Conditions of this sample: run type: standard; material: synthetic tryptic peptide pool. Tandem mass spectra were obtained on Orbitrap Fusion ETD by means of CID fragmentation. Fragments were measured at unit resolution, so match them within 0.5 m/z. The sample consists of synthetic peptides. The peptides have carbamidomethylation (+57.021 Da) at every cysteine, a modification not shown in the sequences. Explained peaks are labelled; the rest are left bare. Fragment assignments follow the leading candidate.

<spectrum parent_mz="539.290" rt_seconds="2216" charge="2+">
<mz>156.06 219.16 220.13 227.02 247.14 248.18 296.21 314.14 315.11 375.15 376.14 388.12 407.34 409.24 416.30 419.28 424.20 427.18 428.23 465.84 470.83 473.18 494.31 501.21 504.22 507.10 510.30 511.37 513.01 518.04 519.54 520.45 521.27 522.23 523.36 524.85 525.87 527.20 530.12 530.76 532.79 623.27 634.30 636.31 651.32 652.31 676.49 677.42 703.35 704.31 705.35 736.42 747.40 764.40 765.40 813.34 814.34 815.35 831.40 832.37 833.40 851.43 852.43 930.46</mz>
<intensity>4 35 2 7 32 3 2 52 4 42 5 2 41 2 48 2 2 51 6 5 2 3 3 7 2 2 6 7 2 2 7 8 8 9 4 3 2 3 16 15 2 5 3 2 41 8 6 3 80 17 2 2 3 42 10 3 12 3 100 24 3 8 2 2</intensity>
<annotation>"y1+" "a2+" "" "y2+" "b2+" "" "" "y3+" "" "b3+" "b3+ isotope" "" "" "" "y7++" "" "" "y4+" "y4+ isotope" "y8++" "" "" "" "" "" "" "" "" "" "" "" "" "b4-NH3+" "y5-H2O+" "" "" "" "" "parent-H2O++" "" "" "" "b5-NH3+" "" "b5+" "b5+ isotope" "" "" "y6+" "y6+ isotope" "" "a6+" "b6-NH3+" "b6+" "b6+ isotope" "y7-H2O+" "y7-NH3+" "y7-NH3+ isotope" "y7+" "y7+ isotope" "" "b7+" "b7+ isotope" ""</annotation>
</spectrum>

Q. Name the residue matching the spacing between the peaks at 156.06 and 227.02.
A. Gap 70.96: alanine (A), residue mass 71.04.

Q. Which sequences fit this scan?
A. {"FVQYLISAH": "confident, 99%"}

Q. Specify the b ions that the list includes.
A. b2, b3, b5, b6 and b7.

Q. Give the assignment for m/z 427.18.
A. m/z: 427.18 | Ion: y4+ | Description: the last 4 residues (ISAH), charge 1+